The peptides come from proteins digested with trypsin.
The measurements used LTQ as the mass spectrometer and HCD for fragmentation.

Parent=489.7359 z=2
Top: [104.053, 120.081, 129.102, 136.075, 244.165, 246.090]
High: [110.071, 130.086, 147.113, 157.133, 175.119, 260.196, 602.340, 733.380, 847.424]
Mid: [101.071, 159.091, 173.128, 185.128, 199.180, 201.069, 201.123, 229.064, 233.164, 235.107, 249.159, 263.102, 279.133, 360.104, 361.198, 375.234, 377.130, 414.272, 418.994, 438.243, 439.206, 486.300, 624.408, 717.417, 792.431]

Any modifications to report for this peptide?
The answer is no.

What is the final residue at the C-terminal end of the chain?
That is arginine (R).

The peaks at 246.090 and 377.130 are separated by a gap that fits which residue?
The residue mass of methionine (M) is 131.040, which matches the gap of 131.040.

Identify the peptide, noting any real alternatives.
MNMIQWR
Confidence in the match: good

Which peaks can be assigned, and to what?
101.07 = Imm-Q | 104.05 = Imm-M | 159.09 = Imm-W | 175.12 = y1+ | 229.06 = b2-NH3+ | 246.09 = b2+ | 360.10 = b3-NH3+ | 361.20 = y2+ | 377.13 = b3+ | 602.34 = y4+ | 733.38 = y5+ | 847.42 = y6+

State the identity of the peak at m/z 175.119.
m/z 175.119 is due to y1+, that is, the last residue (R), charge 1+.